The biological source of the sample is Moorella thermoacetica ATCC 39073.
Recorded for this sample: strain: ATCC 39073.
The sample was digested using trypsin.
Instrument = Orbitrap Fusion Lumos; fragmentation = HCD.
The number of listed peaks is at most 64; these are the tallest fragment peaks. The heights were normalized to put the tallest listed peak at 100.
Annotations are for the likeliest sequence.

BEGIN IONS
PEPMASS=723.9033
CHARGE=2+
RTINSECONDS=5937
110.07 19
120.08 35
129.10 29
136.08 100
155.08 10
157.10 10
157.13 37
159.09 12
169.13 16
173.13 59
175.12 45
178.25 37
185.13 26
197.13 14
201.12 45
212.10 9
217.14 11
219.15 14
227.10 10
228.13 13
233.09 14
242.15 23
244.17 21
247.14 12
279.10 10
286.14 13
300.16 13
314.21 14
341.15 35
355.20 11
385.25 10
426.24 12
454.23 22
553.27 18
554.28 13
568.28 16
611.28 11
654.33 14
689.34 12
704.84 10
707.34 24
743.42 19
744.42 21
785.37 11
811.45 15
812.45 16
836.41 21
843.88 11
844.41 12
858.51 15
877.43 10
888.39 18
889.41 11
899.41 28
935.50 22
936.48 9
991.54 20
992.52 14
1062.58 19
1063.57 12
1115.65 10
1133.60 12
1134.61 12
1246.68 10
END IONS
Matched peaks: 244.17 y2, 991.54 y9, 1062.58 y10, 1133.60 y11, 1246.68 y12, 201.12 b2, 314.21 b3, 385.25 b4, 743.42 b8, 129.10 y1-H2O, 355.20 y3-H2O, 173.13 a2, 120.08 Imm-F, 1134.61 y11+i
Assignment: TVLAAGMVFALEPK (90%)
Formula: C67H111N15O18S | Calculated monoisotopic mass: 1445.7952 Da | Backbone bonds with an ion: 6 of 13